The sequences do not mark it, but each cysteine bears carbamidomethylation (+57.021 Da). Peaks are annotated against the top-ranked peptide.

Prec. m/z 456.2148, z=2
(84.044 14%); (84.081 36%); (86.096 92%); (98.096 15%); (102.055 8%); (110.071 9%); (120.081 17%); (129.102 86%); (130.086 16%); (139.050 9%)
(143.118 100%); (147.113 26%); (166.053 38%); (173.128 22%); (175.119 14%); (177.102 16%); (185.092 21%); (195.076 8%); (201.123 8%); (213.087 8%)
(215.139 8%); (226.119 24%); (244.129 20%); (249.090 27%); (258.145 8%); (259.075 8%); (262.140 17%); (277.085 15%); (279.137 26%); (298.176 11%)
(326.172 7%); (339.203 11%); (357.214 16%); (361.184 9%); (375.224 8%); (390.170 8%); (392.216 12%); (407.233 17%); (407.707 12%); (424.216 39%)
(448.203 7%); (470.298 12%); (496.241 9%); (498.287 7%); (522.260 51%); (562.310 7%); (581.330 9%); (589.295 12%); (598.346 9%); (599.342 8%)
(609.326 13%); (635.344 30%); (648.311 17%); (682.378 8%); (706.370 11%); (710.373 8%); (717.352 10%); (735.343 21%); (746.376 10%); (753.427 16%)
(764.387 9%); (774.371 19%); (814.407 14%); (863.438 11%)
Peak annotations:
* 166.053 = y1
* 279.137 = y2
* 407.233 = y3
* 522.260 = y4
* 635.344 = y5
* 764.387 = y6
* 277.085 = b2
* 390.170 = b3
* 746.376 = b6
* 215.139 = y2-CH4SO
* 213.087 = b2-CH4SO
* 259.075 = b2-H2O
* 326.172 = b3-CH4SO
* 682.378 = b6-CH4SO
* 249.090 = a2
* 424.216 = parent-CH4SO++
* 357.214 = internal IDK
* 470.298 = internal IDKL
* 84.044 = E-H2O immonium
* 84.081 = K-NH3 immonium
* 86.096 = L/I immonium
* 102.055 = E immonium
Top hit: M(ox)EIDKLM(ox) (confidence 0.99)
Mods: oxidation on M1 and oxidation on M7
Chemical formula: C37H66N8O14S2
Precursor error: +1.2 ppm
Bond coverage: 6 of 6
Neutral mass: 910.415 Da

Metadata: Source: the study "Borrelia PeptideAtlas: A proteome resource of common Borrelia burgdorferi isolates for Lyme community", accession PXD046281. The analysed material came from Borreliella burgdorferi. Sample conditions: run type: fraction series; strain: B31-5A4; extract: total proteome, high pH reversed-phase fractionation; fraction: fraction 6.